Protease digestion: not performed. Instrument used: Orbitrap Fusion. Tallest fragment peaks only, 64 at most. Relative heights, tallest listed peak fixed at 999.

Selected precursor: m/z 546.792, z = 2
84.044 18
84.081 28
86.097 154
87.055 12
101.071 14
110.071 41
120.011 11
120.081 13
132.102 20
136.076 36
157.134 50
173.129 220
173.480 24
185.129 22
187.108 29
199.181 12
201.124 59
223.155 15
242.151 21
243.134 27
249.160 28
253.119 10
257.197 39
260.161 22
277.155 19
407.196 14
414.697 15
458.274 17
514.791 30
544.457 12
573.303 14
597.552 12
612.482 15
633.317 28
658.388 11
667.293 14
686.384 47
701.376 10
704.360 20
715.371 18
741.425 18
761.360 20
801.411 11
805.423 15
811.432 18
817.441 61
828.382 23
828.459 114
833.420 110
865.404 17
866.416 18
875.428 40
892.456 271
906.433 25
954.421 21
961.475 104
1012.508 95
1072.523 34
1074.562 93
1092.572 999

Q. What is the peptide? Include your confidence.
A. SLSERIM(ox)QL
ID confidence: secure
Lower-ranked matches: nothing close

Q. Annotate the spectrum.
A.
84.044  imm(E-H2O)
86.097  imm(L/I)
101.071  imm(Q)
132.102  y1
173.129  a2
201.124  b2
242.151  y2-H2O
243.134  y2-NH3
260.161  y2
407.196  y3
514.791  precursor-CH4SO²⁺
573.303  b5
658.388  a6
686.384  b6
741.425  y6-CH4SO
805.423  y6
828.459  y7-CH4SO
833.420  b7
875.428  y7-NH3
892.456  y7
961.475  b8
1092.572  precursor

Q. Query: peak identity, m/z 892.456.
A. For m/z 892.456, the assignment is y7: the last 7 residues (SERIMQL), charge 1+.